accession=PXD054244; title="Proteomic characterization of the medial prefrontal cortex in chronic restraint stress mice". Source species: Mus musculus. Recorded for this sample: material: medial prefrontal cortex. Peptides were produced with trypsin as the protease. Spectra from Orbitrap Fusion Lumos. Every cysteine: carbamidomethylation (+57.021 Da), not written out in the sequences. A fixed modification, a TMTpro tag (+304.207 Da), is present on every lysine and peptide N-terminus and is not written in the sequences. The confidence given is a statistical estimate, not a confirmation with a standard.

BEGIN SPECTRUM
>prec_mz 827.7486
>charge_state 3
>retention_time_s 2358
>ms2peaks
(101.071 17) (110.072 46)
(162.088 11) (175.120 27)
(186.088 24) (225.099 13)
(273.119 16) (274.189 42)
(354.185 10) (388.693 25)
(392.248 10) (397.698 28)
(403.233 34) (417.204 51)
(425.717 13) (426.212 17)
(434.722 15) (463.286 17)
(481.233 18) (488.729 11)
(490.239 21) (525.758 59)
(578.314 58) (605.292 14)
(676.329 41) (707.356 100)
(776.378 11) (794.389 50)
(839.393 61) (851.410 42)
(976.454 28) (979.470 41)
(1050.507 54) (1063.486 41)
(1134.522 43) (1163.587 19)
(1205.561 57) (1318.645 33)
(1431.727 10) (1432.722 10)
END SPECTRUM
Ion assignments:
175.120  y1 +R
274.189  y2 +V
403.233  y3 +E
605.292  y5 +SD
676.329  y6 +A
839.393  y7 +Y
976.454  y8 +H
488.729  y8(2+)
1063.486  y9 +S
1134.522  y10 +A
1205.561  y11 +A
1318.645  y12 +L
1431.727  y13 +L
392.248  b1 +S
463.286  b2 +A
578.314  b3 +D
707.356  b4 +E
794.389  b5 +S
851.410  b6 +G
979.470  b7 +Q
1050.507  b8 +A
1163.587  b9 +L
776.378  b5-H2O
186.088  GQ internal
225.099  SH internal
273.119  SGQ internal
101.071  imm. Q
110.072  imm. H
1432.722  y13 iso1
Top candidate: SADESGQALLAASHYASDEVR (confident)
Chemical formula: C98[13C]7H166N28[15N]2O39; Calculated monoisotopic mass: 2480.2104 Da; Error: +5.5 ppm; Intensity explained: 78%; Backbone bonds with an ion: 19 of 20; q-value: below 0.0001; From protein: Spectrin alpha chain, non-erythrocytic 1 (Sptan1, P16546); Position in protein: 419-439; Precursor neutral mass: 2480.224 Da; Order taken from the database: S17-D18